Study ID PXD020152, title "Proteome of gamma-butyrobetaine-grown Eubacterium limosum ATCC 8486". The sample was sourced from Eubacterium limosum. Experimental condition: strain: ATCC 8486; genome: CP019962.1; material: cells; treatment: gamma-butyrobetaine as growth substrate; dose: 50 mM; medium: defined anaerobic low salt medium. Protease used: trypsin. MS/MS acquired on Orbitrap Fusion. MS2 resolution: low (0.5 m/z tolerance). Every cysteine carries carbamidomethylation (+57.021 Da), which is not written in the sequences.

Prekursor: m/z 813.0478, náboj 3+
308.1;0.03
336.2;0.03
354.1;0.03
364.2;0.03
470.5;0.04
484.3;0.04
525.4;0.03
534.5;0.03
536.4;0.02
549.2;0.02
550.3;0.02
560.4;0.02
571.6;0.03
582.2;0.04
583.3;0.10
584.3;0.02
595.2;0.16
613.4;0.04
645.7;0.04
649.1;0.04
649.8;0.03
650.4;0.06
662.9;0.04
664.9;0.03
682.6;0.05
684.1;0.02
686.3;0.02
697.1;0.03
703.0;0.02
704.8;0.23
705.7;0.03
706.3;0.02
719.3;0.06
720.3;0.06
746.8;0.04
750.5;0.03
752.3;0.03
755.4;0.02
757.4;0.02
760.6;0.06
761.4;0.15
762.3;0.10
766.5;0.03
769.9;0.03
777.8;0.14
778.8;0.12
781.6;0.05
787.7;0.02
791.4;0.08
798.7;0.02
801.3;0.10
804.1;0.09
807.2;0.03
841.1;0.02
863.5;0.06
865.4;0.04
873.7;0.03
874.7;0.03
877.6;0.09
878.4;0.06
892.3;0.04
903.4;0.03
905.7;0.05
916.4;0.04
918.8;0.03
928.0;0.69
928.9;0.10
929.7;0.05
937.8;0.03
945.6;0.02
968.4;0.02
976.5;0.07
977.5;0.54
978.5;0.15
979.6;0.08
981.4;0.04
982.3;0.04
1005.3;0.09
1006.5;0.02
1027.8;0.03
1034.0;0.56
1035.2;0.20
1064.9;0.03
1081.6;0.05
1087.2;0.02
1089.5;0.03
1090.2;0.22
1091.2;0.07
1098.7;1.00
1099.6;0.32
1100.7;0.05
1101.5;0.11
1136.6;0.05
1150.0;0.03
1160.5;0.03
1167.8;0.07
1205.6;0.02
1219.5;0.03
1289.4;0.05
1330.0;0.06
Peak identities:
1098.7,y_19 2+
928.0,y_16 2+
1034.0,y_18 2+
977.5,y_17 2+
704.8,y_12 2+
595.2,y_10 2+
1101.5,y_9
762.3,y_6
583.3,b_5
877.6,y_15 2+
484.3,b_4
755.4,y_13 2+
584.3,b_5 isotope
Top hit: LQEIVTDETGYSPELESMMHK
Est. probability: 99%
Alternative assignments: -
Calculated mass: 2436.1189 Da; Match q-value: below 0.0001; Order not shown by the fragments: L1-Q2, D7-E8, G10-Y11, P13-L15, E16-K21